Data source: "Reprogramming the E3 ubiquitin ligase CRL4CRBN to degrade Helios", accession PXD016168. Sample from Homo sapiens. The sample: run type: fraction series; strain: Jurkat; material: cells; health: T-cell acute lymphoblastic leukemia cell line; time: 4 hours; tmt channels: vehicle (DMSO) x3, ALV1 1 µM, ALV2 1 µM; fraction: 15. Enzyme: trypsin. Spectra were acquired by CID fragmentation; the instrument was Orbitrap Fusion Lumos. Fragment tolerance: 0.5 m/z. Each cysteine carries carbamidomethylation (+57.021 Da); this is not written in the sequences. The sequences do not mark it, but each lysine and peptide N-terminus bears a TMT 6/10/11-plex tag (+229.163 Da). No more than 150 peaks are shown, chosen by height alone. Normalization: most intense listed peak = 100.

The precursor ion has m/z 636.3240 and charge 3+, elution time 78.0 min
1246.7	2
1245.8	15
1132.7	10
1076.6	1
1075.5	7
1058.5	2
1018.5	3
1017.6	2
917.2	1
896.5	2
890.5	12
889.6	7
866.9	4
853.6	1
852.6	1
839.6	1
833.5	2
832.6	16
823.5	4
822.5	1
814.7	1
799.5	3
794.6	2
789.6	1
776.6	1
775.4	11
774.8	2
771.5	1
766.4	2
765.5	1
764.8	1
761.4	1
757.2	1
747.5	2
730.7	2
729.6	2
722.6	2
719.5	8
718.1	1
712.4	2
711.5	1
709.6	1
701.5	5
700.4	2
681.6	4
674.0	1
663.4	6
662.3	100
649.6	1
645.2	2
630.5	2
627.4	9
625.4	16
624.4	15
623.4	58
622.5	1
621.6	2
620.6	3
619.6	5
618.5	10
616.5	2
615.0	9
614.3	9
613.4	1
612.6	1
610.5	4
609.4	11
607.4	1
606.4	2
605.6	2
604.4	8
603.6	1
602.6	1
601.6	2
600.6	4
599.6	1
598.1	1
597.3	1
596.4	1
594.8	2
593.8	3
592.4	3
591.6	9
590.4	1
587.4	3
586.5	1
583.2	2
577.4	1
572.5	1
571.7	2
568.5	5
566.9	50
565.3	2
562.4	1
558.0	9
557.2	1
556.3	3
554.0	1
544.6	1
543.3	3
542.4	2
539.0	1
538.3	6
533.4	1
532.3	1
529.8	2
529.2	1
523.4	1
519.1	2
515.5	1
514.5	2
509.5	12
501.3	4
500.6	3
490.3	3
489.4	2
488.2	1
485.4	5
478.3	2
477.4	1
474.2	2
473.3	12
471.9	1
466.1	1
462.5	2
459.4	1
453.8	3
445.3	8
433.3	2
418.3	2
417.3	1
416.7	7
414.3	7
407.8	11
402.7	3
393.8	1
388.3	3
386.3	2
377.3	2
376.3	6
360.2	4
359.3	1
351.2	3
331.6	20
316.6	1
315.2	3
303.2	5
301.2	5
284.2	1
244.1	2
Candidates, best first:
#1 AIAM[Oxidation]SLGQDIPM[Oxidation]DQR - secure
Formula: C76[13C]4H136N21[15N]O27S2; Explained intensity: 53%; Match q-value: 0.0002; Source protein: E3 ubiquitin-protein ligase HUWE1 (HUWE1, Q7Z6Z7); Position in protein: 1378-1392; Organism: Homo sapiens; Observed mass: 1905.950 Da; Order not shown by the fragments: I2-A3, M4-S5, P11-M12, Q14-R15
Interpreted peaks:
662.3: y5
623.4: b10^2
566.9: b9^2
331.6: y5^2
832.6: b6
1245.8: b10
890.5: y7
509.5: b8^2
775.4: y6
1132.7: b9
614.3: b10-H2O^2 or b4-H2O
558.0: b9-H2O^2
719.5: b5
1075.5: y9
889.6: b7
538.3: y9^2
663.4: y5+i
485.4: b3
303.2: y2
701.5: b5-H2O
301.2: b1
1018.5: y8
418.3: y3
1017.6: b8
1246.7: b10+i
833.5: b6+i
1076.6: y9+i